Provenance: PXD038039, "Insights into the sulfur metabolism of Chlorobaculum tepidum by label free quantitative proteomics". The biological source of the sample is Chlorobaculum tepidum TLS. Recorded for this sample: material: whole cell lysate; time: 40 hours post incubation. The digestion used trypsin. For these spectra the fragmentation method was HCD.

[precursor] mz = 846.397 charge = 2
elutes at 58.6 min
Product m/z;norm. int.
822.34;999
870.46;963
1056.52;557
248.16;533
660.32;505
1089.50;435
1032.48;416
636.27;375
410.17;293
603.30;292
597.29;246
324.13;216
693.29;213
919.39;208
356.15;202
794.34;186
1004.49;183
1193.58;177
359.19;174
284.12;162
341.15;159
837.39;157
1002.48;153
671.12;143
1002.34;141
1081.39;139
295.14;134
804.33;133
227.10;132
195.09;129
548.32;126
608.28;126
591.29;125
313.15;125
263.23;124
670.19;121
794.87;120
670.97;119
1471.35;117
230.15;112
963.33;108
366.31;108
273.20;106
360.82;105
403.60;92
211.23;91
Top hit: (pyro)-QGTASAHGEPLGPEETK (confidence 99%)
Calculated monoisotopic mass: 1690.7798 Da
Matched intensity: 78%
Source protein: Transketolase (tkt, Q8KBB9)
Residues: 276-292
Measured neutral mass: 1690.779 Da
Residues the ladder does not order: Q1-A4, S5-A6, P13-E15, T16-K17
Annotation:
mz,ion
195.09,int HG
227.10,int EP
230.15,y2-H2O
248.16,y2
284.12,int GEP
313.15,a4
324.13,int HGE
341.15,b4
356.15,int PEE
359.19,y3-H2O
410.17,b5-H2O
597.29,y11²⁺
603.30,y5
608.28,a7
636.27,b7
660.32,y6
693.29,b8
794.34,a9
804.33,b9-H2O
822.34,b9
837.39,prec-H2O²⁺
870.46,y8
919.39,b10
1032.48,b11
1056.52,y10
1089.50,b12
1193.58,y11